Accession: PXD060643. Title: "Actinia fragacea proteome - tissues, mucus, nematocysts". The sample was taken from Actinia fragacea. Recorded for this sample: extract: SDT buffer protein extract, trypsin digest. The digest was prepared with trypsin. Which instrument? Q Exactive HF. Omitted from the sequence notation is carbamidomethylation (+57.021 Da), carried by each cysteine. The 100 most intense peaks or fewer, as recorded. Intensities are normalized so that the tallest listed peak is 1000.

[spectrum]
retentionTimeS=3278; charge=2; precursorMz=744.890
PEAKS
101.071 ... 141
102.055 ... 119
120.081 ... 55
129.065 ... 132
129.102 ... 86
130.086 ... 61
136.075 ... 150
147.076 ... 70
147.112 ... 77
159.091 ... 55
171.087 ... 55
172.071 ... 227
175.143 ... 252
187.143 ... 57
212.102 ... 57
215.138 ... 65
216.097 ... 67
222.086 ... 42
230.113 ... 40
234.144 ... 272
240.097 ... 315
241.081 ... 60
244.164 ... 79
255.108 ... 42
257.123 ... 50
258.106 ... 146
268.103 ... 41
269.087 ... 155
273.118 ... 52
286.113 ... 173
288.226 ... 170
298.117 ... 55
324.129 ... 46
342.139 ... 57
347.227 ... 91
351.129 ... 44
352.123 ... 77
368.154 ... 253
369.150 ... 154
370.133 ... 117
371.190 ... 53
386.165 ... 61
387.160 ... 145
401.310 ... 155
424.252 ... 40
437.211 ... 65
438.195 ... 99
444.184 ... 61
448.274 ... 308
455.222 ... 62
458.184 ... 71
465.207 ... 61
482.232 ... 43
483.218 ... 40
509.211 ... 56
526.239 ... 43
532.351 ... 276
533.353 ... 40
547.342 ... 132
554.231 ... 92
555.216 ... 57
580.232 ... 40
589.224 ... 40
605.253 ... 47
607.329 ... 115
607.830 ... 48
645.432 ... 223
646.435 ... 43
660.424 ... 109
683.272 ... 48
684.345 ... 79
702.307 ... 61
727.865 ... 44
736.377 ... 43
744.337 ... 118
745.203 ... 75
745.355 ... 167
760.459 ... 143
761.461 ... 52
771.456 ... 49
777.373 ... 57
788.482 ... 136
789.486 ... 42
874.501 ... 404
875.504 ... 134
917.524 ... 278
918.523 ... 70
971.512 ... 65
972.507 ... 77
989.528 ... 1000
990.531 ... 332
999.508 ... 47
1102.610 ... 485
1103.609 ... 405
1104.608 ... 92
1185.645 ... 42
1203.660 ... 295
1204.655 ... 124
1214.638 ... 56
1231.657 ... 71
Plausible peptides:
  EQQWEQLVTISK, probability 0.99
Mods: none
Chemical formula: C66H105N17O22
Monoisotopic mass: 1487.7620 Da
Intensity explained: 30%
Backbone bonds with an ion: 10 of 11
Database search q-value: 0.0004
Protein match: Spectrin alpha chain, non-erythrocytic 1-like (LOC116308157, A0A6P8J9G7)
Location: 1583-1594
Observed mass: 1487.765 Da
Specificity: one end was not made by the enzyme
Residues whose order the peaks leave open: E1-Q2
Annotation: 240.097: b2-H2O; 448.274: y4; 917.524: y8; 234.144: y2; 368.154: b3-H2O; 258.106: b2; 101.071: Q immonium; 788.482: y7; 547.342: y5; 102.055: a1; 607.329: y10-H2O^2; 660.424: y6; 554.231: b4-H2O; 347.227: y3; 129.102: y1-H2O; 147.112: y1; 1231.657: y10; 918.523: y8 13C; 386.165: b3; 444.184: internal QWE; 130.086: y1-NH3; 241.081: b2-NH3; 555.216: b4-NH3; 1214.638: y10-NH3; 159.091: W immonium; 371.190: internal EQL; 771.456: y7-NH3; 683.272: b5-H2O; 607.830: y10-H2O^2 13C; 736.377: parent-NH3^2; 789.486: y7 13C; 230.113: a2